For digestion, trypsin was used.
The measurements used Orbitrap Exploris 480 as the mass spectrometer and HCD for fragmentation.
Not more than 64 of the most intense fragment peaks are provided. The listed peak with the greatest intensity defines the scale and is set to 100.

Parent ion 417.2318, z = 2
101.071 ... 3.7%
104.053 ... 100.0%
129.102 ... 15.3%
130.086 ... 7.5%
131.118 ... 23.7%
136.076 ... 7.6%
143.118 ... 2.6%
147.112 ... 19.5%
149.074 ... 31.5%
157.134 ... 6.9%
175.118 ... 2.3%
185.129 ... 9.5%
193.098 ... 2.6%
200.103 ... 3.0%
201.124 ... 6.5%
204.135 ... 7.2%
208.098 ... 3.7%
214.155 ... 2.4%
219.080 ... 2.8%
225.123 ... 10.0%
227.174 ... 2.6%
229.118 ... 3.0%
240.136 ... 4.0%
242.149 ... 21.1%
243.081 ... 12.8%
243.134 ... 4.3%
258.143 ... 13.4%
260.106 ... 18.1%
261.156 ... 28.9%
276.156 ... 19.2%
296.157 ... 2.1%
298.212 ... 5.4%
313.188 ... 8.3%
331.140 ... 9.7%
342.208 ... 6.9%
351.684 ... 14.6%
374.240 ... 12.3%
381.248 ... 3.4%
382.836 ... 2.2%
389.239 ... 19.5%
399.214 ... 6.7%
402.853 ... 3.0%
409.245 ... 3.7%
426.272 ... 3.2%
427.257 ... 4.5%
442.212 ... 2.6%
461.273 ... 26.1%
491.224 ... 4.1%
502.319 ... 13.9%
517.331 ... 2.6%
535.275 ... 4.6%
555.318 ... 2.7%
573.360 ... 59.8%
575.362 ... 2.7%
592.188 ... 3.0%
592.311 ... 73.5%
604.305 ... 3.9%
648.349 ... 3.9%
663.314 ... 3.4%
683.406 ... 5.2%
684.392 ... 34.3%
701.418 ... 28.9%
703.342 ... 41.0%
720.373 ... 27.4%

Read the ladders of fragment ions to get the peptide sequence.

The neutral mass of the precursor (m/z 417.2318, 2+) is 832.449 Da.

y series, C-terminal end first, starting from the mass of water plus a proton (19.018):
y1 147.112: +128.094 = K
y2 204.135: +57.023 = G
y3 261.156: +57.021 = G
y4 374.240: +113.084 = L/I
y5 461.273: +87.033 = S
y6 592.311: +131.038 = M
y7 720.373: +128.062 = Q
Intact peptide (MH+) less the final y ion: 113.08 = L/I

IQMSIGGK is the matched peptide, and its calculated mass is 832.448 Da. The steps do not tell L from I, so the letters chosen there are not shown by the ladders.

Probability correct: 99%
Labelled peaks:
* 101.071 = imm. Q
* 104.053 = imm. M
* 129.102 = y1-H2O
* 130.086 = y1-NH3
* 147.112 = y1
* 201.124 = int. SI
* 204.135 = y2
* 214.155 = a2
* 219.080 = int. MS
* 225.123 = b2-NH3
* 240.136 = int. SIG-H2O
* 242.149 = b2
* 258.143 = int. SIG
* 260.106 = int. QM
* 261.156 = y3
* 351.684 = y7-H2O++
* 374.240 = y4
* 442.212 = b4-H2O
* 461.273 = y5
* 592.311 = y6
* 703.342 = y7-NH3
* 720.373 = y7